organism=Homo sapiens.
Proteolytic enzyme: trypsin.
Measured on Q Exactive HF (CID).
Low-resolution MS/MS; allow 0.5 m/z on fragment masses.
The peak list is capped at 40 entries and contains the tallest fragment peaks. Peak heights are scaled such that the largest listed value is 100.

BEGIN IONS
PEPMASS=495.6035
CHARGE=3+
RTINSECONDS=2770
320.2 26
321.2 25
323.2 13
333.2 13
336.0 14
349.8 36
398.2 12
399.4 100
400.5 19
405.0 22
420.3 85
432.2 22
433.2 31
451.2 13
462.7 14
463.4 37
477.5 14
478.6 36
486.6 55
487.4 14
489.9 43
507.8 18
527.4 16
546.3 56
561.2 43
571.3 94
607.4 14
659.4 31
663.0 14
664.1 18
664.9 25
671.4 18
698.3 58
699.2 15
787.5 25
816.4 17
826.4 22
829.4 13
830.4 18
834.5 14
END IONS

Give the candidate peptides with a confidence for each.
1. [TMTpro]-QLLQHEC[Carbamidomethyl]PR [99%]

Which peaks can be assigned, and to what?
y5++ at 349.8; y3+ at 432.2; b1+ at 433.2; b5++ at 462.7; prec-H2O+++ at 489.9; b6++ at 527.4; b2+ at 546.3; y4+ at 561.2; b7++ at 607.4; b3+ at 659.4; y5+ at 698.3; y5+ isotope at 699.2; b4+ at 787.5; y6+ at 826.4